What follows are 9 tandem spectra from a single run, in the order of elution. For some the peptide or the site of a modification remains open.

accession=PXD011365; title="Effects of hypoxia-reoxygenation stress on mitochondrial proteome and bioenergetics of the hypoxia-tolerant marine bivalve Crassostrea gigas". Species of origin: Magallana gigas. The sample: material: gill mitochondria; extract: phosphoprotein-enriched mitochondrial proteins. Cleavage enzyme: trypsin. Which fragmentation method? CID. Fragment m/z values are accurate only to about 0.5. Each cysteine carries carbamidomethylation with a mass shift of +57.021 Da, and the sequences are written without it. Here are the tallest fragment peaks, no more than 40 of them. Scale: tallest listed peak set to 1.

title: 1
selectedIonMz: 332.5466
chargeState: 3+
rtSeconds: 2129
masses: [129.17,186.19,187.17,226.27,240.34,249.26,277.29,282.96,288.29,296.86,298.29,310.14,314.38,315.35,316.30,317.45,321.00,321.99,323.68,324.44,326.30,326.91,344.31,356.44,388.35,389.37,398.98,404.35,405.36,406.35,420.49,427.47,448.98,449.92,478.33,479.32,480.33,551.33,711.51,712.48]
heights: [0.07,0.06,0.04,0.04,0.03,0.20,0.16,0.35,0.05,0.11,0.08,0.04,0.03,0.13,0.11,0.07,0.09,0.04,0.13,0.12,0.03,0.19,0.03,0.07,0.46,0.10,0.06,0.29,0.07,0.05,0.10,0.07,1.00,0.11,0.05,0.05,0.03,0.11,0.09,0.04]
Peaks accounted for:
y4	404.35
y7	711.51
y7(2+)	356.44
y8(2+)	420.49
y9(2+)	448.98
b5(2+)	240.34
b6(2+)	296.86
y2-H2O	186.19
precursor-H2O(3+)	326.91
y4 13C	405.36
y7 13C	712.48
First choice: VGKPPISLGK, almost certain, 99%
Backbone bonds with an ion: 5 of 9

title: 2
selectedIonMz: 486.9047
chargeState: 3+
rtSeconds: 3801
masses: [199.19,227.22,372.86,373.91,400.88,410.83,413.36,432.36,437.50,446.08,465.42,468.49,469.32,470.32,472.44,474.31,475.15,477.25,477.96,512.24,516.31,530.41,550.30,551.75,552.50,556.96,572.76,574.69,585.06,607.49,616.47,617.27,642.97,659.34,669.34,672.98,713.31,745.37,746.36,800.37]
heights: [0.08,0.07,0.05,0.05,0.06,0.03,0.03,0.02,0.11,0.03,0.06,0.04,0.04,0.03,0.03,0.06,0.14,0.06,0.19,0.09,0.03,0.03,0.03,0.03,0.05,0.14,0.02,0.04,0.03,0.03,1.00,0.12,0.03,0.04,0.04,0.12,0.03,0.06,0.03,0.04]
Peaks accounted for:
y5	550.30
y6	713.31
y7	800.37
y7(2+)	400.88
y8(2+)	474.31
b4	413.36
b6	659.34
b5 or b9(2+)	512.24
First choice: HGAFVFSYNTSTK, highly likely, 90%
Backbone bonds with an ion: 5 of 12

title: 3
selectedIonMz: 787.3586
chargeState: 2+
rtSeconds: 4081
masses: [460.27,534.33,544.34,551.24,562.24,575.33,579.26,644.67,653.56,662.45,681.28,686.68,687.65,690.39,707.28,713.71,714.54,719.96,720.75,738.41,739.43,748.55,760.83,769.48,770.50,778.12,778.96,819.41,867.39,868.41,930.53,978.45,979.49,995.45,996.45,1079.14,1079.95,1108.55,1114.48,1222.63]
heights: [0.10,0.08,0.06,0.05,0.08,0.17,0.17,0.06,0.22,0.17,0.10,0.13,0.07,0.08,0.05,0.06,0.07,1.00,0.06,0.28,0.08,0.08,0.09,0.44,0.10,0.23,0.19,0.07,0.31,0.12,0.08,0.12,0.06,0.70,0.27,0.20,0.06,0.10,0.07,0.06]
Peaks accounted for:
y4	460.27
y5	575.33
y6	738.41
y7	867.39
y8	995.45
y9	1108.55
y10	1222.63
y11(2+)	662.45
b5	579.26
b6	707.28
b9	1114.48
y8-NH3	978.45
y11-H2O(2+)	653.56
b5-NH3	562.24
b6-NH3	690.39
b7-NH3	819.41
a5	551.24
y6 13C	739.43
y7 13C	868.41
y8-NH3 13C	979.49
y8 13C	996.45
First choice: YSTNIQEYDGEVR, almost certain, 99%
Backbone bonds with an ion: 8 of 12

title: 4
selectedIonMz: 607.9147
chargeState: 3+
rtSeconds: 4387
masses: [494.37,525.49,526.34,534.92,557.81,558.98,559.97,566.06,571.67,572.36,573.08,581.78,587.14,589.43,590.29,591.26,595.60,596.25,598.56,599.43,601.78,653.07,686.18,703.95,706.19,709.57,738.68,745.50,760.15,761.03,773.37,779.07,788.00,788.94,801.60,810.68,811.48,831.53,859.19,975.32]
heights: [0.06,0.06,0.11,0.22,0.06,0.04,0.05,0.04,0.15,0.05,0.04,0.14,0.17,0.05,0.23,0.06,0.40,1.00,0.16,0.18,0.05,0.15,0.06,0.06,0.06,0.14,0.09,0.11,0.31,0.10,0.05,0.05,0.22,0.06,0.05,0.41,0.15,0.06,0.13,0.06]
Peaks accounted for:
y4	526.34
y5	686.18
y6	773.37
y8	975.32
y12(2+)	788.00
y13(2+)	831.53
First choice: CSYWHLSDSCTYSR, highly likely, 90%
Backbone bonds with an ion: 6 of 13

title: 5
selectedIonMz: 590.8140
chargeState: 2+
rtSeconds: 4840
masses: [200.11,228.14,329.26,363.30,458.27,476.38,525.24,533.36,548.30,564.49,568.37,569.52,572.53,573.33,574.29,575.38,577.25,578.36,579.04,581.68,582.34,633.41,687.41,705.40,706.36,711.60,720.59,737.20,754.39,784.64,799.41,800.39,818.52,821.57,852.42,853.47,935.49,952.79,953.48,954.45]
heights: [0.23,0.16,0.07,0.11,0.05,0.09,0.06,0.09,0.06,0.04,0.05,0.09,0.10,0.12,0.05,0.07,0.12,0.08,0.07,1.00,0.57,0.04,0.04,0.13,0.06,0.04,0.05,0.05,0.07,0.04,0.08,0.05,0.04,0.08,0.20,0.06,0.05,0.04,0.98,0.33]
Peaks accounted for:
y3	363.30
y6	705.40
y7	852.42
y8	953.48
b2	228.14
b3	329.26
b4	476.38
b7	818.52
y6-H2O	687.41
y8-H2O	935.49
b4-H2O	458.27
a2	200.11
y5-NH3 or b5-H2O	573.33
precursor-H2O(2+)	581.68
y6 13C	706.36
y7 13C	853.47
y8 13C	954.45
First choice: QVTFDKVTDK, highly likely, 90%
Backbone bonds with an ion: 4 of 9

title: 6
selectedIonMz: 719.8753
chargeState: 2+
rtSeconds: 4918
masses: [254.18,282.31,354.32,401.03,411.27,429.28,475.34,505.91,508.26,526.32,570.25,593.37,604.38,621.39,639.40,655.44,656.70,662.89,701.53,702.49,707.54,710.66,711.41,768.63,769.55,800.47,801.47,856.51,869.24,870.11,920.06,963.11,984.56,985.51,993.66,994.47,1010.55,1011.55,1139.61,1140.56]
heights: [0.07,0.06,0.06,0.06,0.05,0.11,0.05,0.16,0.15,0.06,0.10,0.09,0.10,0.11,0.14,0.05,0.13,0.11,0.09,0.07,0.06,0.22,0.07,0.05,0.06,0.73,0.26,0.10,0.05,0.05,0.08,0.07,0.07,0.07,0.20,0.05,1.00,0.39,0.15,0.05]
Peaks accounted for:
y4	475.34
y5	604.38
y7	800.47
y9	1010.55
y9(2+)	505.91
y10	1139.61
y10(2+)	570.25
y12(2+)	655.44
b4	429.28
b5	526.32
b6	639.40
y9-NH3	993.66
b3-H2O	282.31
b4-H2O	411.27
b5-H2O	508.26
b6-H2O	621.39
y7 13C	801.47
y9-NH3 13C	994.47
y9 13C	1011.55
y10 13C	1140.56
First choice: EGIEPLPVEDVNK, almost certain, 99%
Backbone bonds with an ion: 7 of 12

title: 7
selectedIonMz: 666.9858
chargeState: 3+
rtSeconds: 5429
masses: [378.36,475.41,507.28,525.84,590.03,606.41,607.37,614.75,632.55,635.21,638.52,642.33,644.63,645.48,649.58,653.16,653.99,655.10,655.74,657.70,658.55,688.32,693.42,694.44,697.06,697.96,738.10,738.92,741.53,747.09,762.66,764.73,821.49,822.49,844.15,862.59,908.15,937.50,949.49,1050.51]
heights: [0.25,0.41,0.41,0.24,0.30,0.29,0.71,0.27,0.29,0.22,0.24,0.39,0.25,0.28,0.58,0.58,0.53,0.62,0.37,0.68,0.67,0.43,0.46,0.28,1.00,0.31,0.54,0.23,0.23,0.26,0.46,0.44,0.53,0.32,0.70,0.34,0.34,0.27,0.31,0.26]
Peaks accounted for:
y4	378.36
y5	507.28
y6	606.41
y7	693.42
y8	821.49
y9	949.49
y9(2+)	475.41
y13(2+)	697.06
y14(2+)	762.66
y15(2+)	844.15
y16(2+)	908.15
b5	607.37
b8	937.50
b9	1050.51
b9(2+)	525.84
b10(2+)	590.03
b13(2+)	747.09
b13-H2O(2+)	738.10
y8 13C	822.49
First choice: ALQYMSDQIQQSVESSGK, almost certain, 99%
Backbone bonds with an ion: 11 of 17

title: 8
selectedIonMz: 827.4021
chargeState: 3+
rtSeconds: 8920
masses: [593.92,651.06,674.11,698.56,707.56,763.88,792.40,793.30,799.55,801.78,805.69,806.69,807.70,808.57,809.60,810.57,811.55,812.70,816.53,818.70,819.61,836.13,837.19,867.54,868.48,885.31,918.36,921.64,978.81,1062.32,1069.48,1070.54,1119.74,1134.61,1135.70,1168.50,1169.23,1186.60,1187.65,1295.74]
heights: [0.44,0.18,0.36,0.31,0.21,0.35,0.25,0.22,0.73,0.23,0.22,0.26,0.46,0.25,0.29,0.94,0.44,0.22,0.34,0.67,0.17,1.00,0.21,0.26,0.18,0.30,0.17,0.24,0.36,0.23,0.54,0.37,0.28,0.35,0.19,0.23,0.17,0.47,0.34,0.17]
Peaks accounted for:
y9	1186.60
y9(2+)	593.92
y10(2+)	674.11
y13(2+)	807.70
y14(2+)	836.13
y15(2+)	885.31
y17(2+)	978.81
b9	810.57
b10	867.54
b13	1134.61
b20(2+)	1062.32
y9-H2O	1168.50
b9-H2O	792.40
b9 13C	811.55
b10 13C	868.48
b13 13C	1135.70
y9 13C	1187.65
First choice: AIGALVDAVGPGLCPDWEDWNPK, highly likely, 90%
Backbone bonds with an ion: 7 of 22

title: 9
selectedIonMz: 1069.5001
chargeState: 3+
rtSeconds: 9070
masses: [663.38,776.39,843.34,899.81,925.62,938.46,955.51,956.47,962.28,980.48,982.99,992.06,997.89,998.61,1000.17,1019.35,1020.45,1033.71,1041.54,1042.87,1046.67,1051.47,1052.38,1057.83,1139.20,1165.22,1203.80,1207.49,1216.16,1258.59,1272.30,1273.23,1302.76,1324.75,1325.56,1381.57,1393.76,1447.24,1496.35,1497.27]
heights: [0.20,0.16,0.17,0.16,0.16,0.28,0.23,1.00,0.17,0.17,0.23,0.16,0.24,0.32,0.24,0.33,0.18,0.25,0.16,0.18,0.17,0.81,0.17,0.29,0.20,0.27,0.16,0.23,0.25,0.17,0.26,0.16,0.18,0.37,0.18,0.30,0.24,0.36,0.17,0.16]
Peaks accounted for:
y5	663.38
y6	776.39
y8	1019.35
y10	1207.49
y15(2+)	925.62
y19(2+)	1139.20
y22(2+)	1324.75
y23(2+)	1381.57
y24(2+)	1447.24
y25(3+)	998.61
b21(2+)	1216.16
b24(2+)	1393.76
y8 13C	1020.45
First choice: TLVMLDEQGEQLDRIEEGMDQINQDMR, about even, 45%; TLVMIDEQGEQLDRIEEGMDQINQDMR, about even, 45%
Leucine and isoleucine cannot be told apart here.